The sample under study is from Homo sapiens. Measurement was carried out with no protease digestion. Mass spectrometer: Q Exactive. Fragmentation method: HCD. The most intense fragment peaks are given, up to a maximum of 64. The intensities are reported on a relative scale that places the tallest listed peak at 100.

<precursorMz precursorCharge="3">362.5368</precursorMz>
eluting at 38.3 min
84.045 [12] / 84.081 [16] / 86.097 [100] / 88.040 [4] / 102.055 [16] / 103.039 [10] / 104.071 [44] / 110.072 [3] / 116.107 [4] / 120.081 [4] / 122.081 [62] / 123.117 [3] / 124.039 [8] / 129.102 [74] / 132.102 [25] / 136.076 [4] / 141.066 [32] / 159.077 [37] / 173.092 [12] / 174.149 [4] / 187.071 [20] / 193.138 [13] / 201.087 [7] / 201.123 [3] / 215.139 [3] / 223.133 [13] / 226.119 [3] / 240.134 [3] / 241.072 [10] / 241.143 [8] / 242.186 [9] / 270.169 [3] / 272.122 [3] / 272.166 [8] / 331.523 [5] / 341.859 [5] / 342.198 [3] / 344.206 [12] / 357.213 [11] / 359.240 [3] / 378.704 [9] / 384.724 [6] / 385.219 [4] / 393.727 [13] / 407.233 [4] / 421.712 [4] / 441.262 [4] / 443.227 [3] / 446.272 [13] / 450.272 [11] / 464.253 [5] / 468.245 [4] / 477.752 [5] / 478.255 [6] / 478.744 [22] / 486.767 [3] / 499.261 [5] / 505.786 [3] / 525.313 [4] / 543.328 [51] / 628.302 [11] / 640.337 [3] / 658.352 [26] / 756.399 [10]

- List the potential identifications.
  GELKDPSRAI (prob. 99%)

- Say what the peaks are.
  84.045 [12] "imm. E-H2O" / 84.081 [16] "imm. K-NH3" / 86.097 [100] "imm. L/I" / 88.040 [4] "imm. D" / 102.055 [16] "imm. E" / 103.039 [10] "?" / 104.071 [44] "?" / 110.072 [3] "?" / 116.107 [4] "?" / 120.081 [4] "?" / 122.081 [62] "?" / 123.117 [3] "?" / 124.039 [8] "?" / 129.102 [74] "?" / 132.102 [25] "y1" / 136.076 [4] "?" / 141.066 [32] "?" / 159.077 [37] "a2" / 173.092 [12] "?" / 174.149 [4] "?" / 187.071 [20] "b2" / 193.138 [13] "?" / 201.087 [7] "?" / 201.123 [3] "?" / 215.139 [3] "?" / 223.133 [13] "?" / 226.119 [3] "?" / 240.134 [3] "?" / 241.072 [10] "?" / 241.143 [8] "?" / 242.186 [9] "?" / 270.169 [3] "?" / 272.122 [3] "?" / 272.166 [8] "y5^2" / 331.523 [5] "?" / 341.859 [5] "?" / 342.198 [3] "?" / 344.206 [12] "?" / 357.213 [11] "internal LKD" / 359.240 [3] "y3" / 378.704 [9] "?" / 384.724 [6] "y7-H2O^2" / 385.219 [4] "?" / 393.727 [13] "y7^2" / 407.233 [4] "?" / 421.712 [4] "?" / 441.262 [4] "y8-H2O^2" / 443.227 [3] "?" / 446.272 [13] "y4" / 450.272 [11] "y8^2" / 464.253 [5] "?" / 468.245 [4] "?" / 477.752 [5] "b9^2" / 478.255 [6] "?" / 478.744 [22] "?" / 486.767 [3] "?" / 499.261 [5] "?" / 505.786 [3] "y9-H2O^2" / 525.313 [4] "y5-H2O" / 543.328 [51] "y5" / 628.302 [11] "?" / 640.337 [3] "b6" / 658.352 [26] "y6" / 756.399 [10] "?"